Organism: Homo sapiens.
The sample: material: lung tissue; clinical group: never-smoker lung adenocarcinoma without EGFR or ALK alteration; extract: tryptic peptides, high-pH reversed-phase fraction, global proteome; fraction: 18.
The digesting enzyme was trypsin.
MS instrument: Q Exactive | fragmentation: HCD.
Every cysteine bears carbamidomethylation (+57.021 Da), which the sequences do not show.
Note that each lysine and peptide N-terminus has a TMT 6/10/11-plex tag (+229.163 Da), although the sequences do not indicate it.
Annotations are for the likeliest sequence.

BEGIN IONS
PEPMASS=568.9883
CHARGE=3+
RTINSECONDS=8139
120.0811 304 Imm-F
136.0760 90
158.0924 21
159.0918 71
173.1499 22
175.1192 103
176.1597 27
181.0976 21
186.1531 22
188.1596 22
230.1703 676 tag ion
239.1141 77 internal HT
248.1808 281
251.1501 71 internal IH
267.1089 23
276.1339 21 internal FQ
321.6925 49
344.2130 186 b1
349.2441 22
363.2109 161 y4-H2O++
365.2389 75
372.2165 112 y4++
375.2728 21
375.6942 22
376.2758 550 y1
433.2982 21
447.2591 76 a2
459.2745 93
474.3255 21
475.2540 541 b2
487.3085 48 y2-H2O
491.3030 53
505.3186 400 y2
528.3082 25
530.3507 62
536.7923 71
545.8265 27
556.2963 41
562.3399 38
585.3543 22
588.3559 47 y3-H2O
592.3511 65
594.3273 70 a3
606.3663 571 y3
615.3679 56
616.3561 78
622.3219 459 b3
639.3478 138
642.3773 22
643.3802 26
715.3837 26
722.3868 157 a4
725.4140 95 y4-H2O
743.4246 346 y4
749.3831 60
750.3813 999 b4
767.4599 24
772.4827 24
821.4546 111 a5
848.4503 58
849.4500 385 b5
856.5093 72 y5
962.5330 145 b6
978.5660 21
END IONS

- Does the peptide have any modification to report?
  No, none.

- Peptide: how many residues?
  Its length is 10 residues.

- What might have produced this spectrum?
  NMFQVIHTEK
Est. probability: 99%

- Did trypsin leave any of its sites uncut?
  Zero missed sites.